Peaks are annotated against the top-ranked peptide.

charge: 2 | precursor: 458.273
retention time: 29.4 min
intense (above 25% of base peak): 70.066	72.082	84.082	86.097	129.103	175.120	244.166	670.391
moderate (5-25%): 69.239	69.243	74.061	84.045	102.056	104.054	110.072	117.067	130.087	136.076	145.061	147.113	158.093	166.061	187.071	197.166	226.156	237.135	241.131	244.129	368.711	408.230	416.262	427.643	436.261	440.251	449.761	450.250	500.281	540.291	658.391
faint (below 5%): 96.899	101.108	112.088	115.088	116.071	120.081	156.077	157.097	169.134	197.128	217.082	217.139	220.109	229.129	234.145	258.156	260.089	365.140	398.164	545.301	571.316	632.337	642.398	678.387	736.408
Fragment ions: 175.120 = y1 +R, 416.262 = y4 +VAA, 545.301 = y5 +Q[+0.9840], 658.391 = y6 +L, 258.156 = b2 +TR, 500.281 = b4 +LQ[+0.9840], 670.391 = b6 +VA, 158.093 = y1-NH3, 229.129 = y2-NH3, 241.131 = b2-NH3, 74.061 = a1, 642.398 = a6, 449.761 = p-NH3++, 72.082 = imm. V, 86.097 = imm. L/I, 112.088 = imm. R-NH3
Candidate: TRLQ[+0.9840]VAAR
Reliability: 99%
Modifications: deamidation on Q4
Formula: C38H70N14O12
Calculated mass: 914.5298 Da
Bonds covered: 5 of 7
Order not fixed by the main ion series: T1-R2, V5-A6

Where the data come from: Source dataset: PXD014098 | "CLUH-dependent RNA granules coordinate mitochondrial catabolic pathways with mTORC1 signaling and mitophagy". The sample material stems from Mus musculus. Sample conditions: material: primary hepatocytes; genotype: liver-specific Cluh knockout. Proteins were digested with trypsin. The instrument was Q Exactive, and the fragmentation method was HCD.